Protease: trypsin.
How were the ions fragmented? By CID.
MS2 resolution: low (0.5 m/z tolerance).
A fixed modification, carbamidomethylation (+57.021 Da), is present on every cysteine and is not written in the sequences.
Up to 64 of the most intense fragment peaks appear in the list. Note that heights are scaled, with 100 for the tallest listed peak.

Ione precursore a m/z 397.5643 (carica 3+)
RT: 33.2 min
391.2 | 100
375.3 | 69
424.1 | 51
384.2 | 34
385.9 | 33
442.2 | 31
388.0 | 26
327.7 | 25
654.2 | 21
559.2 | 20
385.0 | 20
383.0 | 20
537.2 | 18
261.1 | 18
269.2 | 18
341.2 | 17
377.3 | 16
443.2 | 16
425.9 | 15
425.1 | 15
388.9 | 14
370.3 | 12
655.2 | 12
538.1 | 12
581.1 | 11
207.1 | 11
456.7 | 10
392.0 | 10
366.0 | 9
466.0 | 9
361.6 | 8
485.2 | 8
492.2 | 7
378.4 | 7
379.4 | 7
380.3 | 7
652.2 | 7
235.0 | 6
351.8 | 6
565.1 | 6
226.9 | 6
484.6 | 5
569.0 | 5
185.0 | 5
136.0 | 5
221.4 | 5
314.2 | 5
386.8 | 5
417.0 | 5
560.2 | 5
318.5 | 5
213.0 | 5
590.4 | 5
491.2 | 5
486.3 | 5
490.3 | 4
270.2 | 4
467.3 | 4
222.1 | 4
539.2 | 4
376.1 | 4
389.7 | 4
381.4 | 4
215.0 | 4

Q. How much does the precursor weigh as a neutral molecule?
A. 1189.671 Da; that is (m/z − 1.00728) times 3.

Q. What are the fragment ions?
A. 261.1 (y2 +NK), 424.1 (y3 +Y), 537.2 (y4 +L), 269.2 (y4²⁺), 652.2 (y5 +D), 375.3 (y6²⁺ +P), 425.9 (y7²⁺ +T), 341.2 (b3 +KVL), 442.2 (b4 +T), 654.2 (b6 +PD), 327.7 (b6²⁺), 384.2 (b7²⁺ +L), 466.0 (b8²⁺ +Y), 456.7 (b8-H2O²⁺), 136.0 (Y immonium), 425.1 (y3 iso1)

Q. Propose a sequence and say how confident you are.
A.
1. KVLTPDLYNK (0.99)

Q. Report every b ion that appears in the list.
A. b3, b4, b6, b7 and b8.

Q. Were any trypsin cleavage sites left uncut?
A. 1 (after K1).